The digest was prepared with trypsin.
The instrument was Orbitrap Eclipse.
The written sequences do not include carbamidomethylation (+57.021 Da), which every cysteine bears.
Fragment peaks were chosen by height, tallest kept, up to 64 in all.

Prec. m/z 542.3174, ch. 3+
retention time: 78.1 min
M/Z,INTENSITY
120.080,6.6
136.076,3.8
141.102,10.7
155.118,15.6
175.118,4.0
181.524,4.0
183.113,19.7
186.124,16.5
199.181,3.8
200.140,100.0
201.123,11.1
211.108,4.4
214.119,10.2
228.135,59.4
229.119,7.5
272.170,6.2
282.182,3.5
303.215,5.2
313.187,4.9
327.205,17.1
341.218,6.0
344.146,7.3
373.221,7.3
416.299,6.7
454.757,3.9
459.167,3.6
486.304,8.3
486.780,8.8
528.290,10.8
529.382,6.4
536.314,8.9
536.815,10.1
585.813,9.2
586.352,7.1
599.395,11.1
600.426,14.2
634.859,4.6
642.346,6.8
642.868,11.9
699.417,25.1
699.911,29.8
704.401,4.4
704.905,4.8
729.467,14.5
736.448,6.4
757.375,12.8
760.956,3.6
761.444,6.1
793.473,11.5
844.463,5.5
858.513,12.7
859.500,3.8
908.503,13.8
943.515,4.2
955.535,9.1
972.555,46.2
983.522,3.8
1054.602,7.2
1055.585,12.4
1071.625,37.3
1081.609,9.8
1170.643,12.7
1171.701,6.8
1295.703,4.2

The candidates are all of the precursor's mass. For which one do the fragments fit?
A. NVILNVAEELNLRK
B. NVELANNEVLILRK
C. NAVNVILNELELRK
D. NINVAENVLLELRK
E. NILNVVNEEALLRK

Answer: E (NILNVVNEEALLRK). How many b and y ions does each candidate match? 8 for A, 4 for B, 2 for C, 4 for D and 14 for E.

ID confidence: near certain
Assigned peaks: 200.140: a2, 228.135: b2, 972.555: y8, 1071.625: y9, 699.417: y12++, 327.205: int. LNV, 186.124: int. NV-CO, 729.467: y6, 600.426: y5, 858.513: y7, 642.868: y11++, 214.119: int. NV, 536.815: y9++ isotope, 955.535: y8-NH3, 536.314: y9++, 486.780: y8++, 1054.602: y9-NH3, 416.299: y3, 529.382: y4, 341.218: b3, 303.215: y2, 313.187: int. NVV, 211.108: b2-NH3
Probably co-isolated: IDDLDFDGHLLTPR, charge 3, m/z 542.94; its peaks: 175.118: y1, 229.119: b2, 344.146: b3, 373.221: y3, 486.304: y4, 599.395: y5, 736.448: y6, 793.473: y7, 908.503: y8